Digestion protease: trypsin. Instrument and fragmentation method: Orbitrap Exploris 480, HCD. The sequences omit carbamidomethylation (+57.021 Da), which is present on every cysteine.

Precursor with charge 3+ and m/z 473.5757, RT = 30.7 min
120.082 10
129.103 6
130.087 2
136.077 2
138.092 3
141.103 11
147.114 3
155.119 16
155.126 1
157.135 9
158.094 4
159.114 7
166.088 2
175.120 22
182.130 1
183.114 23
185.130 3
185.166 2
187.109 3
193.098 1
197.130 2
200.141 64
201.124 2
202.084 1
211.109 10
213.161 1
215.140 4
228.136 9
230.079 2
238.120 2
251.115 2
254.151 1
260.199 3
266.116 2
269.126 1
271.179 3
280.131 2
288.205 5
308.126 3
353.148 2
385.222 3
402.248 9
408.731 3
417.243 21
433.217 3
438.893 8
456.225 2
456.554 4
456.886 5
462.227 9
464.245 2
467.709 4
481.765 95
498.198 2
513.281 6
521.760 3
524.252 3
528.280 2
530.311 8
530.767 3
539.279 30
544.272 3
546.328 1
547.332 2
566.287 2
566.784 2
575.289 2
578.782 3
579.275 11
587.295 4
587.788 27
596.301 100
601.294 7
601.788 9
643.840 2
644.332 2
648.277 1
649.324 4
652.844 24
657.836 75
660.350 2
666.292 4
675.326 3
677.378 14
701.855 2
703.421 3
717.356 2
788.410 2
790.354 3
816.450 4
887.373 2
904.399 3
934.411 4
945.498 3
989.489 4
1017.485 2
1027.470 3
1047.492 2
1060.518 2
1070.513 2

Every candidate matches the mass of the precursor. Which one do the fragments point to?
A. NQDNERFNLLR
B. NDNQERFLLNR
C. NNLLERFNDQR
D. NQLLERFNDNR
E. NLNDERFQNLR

E, NLNDERFQNLR.

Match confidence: high
Peak assignments:
120.082	imm F
158.094	y1-NH3
175.120	y1
200.141	a2
202.084	internal ND-CO
211.109	b2-NH3
228.136	b2
230.079	internal ND
271.179	y2-NH3
288.205	y2
385.222	y3-NH3
402.248	y3
408.731	y6-NH3²⁺
417.243	y6²⁺
481.765	y7²⁺
513.281	y4-NH3
530.311	y4
530.767	y8-NH3²⁺
539.279	y8²⁺
587.295	y9-H2O²⁺
587.788	y9-NH3²⁺
596.301	y9²⁺
643.840	y10-H2O²⁺
644.332	y10-NH3²⁺
652.844	y10²⁺
660.350	y5-NH3
677.378	y5
816.450	y6-NH3
945.498	y7-NH3
989.489	a8
1017.485	b8
1060.518	y8-NH3